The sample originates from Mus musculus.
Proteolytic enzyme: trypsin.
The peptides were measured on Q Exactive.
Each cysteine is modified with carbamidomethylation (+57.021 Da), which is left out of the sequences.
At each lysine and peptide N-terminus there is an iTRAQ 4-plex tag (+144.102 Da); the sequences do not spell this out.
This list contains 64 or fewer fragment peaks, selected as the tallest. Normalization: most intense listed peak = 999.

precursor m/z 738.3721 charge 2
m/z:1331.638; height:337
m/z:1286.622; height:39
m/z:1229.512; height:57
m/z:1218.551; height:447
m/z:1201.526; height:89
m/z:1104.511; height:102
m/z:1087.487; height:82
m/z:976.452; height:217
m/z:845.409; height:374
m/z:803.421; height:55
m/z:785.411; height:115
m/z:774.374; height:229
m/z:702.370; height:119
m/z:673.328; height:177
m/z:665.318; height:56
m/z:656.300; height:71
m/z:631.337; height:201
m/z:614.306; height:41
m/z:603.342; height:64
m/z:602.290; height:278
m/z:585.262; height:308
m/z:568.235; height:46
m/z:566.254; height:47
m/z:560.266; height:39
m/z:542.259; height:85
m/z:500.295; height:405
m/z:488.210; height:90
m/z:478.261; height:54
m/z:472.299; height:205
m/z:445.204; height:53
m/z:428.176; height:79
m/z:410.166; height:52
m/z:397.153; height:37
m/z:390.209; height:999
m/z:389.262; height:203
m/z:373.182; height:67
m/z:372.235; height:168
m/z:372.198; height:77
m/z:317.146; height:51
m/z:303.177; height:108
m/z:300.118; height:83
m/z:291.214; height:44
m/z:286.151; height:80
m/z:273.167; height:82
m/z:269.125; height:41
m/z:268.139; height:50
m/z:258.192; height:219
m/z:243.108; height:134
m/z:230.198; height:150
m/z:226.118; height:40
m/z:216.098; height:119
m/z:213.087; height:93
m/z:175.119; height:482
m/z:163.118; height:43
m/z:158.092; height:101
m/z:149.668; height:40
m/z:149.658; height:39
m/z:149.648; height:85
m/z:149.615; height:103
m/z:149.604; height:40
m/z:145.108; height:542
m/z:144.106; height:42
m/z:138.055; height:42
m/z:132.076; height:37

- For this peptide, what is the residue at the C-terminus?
  Arginine, R.

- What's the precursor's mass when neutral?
  It comes to 1474.730 Da, via (m/z − 1.00728) × 2.

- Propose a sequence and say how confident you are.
  INQMATAPDSQR
Confidence: very strong

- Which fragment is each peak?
  390.209 (y3), 145.108 (whole tag), 175.119 (y1), 1218.551 (y11), 500.295 (b3), 845.409 (y8), 585.262 (y5-NH3), 602.290 (y5), 774.374 (y7), 258.192 (b1), 976.452 (y9), 472.299 (a3), 631.337 (b4), 673.328 (y6), 372.235 (b2), 230.198 (a1), 243.108 (NQ internal), 216.098 (SQ internal), 702.370 (b5), 785.411 (b6-H2O), 303.177 (y2), 1104.511 (y10), 158.092 (y1-NH3), 213.087 (PD internal), 488.210 (y4-NH3), 1201.526 (y11-NH3), 300.118 (PDS internal), 1087.487 (y10-NH3), 286.151 (y2-NH3), 428.176 (PDSQ internal), 372.198 (y3-H2O), 656.300 (y6-NH3), 373.182 (y3-NH3), 603.342 (a4), 803.421 (b6), 614.306 (b4-NH3)

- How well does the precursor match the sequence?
  Expected m/z 738.3733; deviation -1.6 ppm.

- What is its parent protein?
  Structural maintenance of chromosomes protein 3 (Smc3, Q9CW03), residues 144 to 155.

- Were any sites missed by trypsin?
  None present.

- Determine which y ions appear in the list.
  y1, y2, y3, y5, y6, y7, y8, y9, y10 and y11.